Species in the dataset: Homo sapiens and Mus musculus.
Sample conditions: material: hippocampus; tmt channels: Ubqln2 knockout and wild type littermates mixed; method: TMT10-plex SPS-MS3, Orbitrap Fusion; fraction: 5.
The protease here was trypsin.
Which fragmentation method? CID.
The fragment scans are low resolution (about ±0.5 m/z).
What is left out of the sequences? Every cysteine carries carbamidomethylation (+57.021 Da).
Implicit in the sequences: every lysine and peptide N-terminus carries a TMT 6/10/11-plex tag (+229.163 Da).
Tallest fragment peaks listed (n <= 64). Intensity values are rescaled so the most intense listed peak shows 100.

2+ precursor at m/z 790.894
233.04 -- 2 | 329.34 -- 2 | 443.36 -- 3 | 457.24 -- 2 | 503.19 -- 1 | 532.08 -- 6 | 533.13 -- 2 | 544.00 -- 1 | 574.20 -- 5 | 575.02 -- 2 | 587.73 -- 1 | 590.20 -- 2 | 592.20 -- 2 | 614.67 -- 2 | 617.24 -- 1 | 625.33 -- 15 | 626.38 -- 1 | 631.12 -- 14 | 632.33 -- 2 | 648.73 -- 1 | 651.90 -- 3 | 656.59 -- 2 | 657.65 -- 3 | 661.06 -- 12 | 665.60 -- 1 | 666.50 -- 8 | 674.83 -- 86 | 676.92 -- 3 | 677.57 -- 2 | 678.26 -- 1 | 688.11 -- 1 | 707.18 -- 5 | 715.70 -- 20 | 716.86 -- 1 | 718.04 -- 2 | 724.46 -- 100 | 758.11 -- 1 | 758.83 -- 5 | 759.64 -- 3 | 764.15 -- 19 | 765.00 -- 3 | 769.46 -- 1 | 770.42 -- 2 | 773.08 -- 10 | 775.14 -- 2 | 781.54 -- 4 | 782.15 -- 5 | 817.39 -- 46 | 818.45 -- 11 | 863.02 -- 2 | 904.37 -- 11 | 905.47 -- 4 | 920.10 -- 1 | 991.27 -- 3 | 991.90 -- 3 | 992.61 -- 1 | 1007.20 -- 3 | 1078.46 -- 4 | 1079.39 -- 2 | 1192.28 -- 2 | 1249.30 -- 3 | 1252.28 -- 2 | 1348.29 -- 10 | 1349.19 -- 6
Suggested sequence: VNMSGVSSSNGVVD
Confidence: 0.99
Other candidates: nothing close
Modified residues: only the fixed ones; Chemical formula: C61[13C]4H110N17[15N]O25S; Calculated mass: 1579.7715 Da; Explained intensity: 31%; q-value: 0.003; Stretches of unproven order: V1-M3, G5-V6, V13-D14
Peak annotations: 590.20 = y6; 764.15 = y8 +SS; 1007.20 = y11 +SGV; 574.20 = b3 +VNM; 661.06 = b4 +S; 817.39 = b6 +GV; 904.37 = b7 +S; 991.27 = b8 +S; 1078.46 = b9 +S; 1192.28 = b10 +N; 1249.30 = b11 +G; 1348.29 = b12 +V; 575.02 = b3 isotope; 765.00 = y8 isotope; 818.45 = b6 isotope; 905.47 = b7 isotope; 1079.39 = b9 isotope; 1349.19 = b12 isotope